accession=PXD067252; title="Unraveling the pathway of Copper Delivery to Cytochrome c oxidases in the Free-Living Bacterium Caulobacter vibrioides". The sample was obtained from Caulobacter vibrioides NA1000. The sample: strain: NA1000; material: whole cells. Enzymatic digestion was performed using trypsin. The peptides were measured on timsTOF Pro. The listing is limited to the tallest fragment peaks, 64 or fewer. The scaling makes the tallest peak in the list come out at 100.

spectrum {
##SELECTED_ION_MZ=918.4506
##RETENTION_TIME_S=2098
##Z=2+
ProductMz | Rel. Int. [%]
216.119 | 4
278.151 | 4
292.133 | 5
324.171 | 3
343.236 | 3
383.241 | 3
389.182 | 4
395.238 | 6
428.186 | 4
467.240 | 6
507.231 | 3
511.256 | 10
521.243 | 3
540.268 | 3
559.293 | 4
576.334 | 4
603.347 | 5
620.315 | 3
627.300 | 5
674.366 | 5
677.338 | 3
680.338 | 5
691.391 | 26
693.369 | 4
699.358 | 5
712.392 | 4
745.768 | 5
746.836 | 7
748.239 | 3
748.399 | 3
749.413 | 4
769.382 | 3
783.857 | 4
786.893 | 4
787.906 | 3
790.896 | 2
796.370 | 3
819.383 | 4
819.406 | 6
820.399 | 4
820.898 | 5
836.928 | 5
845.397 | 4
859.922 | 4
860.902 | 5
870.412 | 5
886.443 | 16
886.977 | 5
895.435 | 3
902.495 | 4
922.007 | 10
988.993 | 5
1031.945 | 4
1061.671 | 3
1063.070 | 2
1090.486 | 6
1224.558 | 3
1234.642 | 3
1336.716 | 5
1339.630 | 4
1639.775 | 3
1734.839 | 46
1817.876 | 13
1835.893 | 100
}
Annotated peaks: 278.151 b3-H2O+; 383.241 y3+; 521.243 b5-H2O+; 674.366 y6-NH3+; 691.391 y6+; 748.399 y7+; 819.406 y15++; 845.397 b16++; 870.412 b8+; 895.435 y8+; 1224.558 b12-H2O+; 1339.630 b13+; 1734.839 y16+; 1835.893 precursor+
Proposed peptides:
* TPPGWSLMAM(+15.99)GPPNHVK | 0.90
* TPPGWSLM(+15.99)AMGPPNHVK | 0.10
Localization is not certain.
PTMs: oxidation on M10
Cleavages seen: 9 of 16
From protein: Uncharacterized protein (CCNA_00111, A0A0H3C3T1)
Residues: 102-118
Taxon: Caulobacter vibrioides
Neutral mass: 1834.887 Da